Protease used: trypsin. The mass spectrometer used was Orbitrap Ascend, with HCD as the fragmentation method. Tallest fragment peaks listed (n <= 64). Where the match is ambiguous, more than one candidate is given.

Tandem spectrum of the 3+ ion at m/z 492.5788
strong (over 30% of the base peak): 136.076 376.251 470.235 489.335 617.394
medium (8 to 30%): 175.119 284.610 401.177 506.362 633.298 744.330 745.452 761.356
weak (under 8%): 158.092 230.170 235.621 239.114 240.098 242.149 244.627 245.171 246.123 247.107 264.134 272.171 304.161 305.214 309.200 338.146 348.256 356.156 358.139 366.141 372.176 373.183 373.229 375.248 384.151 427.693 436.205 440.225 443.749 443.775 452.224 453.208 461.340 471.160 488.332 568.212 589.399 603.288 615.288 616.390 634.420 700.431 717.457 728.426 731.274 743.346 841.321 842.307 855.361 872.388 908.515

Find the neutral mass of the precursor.
Neutral mass = 3 × (m/z − 1.00728) = 1474.715 Da.

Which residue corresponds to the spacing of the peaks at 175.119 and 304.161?
Gap of 129.042 observed, consistent with residue mass 129.043 for glutamate (E).

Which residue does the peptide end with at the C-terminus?
Arginine, R.

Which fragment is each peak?
- 175.119: y1 +R
- 304.161: y2 +E
- 471.160: y3 +S(+79.97)
- 568.212: y4 +P
- 284.610: y4^2+
- 731.274: y5 +Y
- 366.141: y5^2+
- 376.251: b1 +(+304.21)-A
- 489.335: b2 +L
- 617.394: b3 +Q
- 745.452: b4 +Q
- 908.515: b5 +Y
- 158.092: y1-NH3
- 373.183: y3-H3PO4
- 470.235: y4-H3PO4
- 235.621: y4-H3PO4^2+
- 633.298: y5-H3PO4
- 761.356: y6-H3PO4
- 841.321: y6-H2O
- 842.307: y6-NH3
- 728.426: b4-NH3
- 348.256: a1
- 461.340: a2
- 589.399: a3
- 717.457: a4
- 242.149: internal-LQ
- 136.076: Imm-Y
- 305.214: cleaved tag

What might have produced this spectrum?
(+304.21)-ALQQYPS(+79.97)ER
Posterior probability: 99%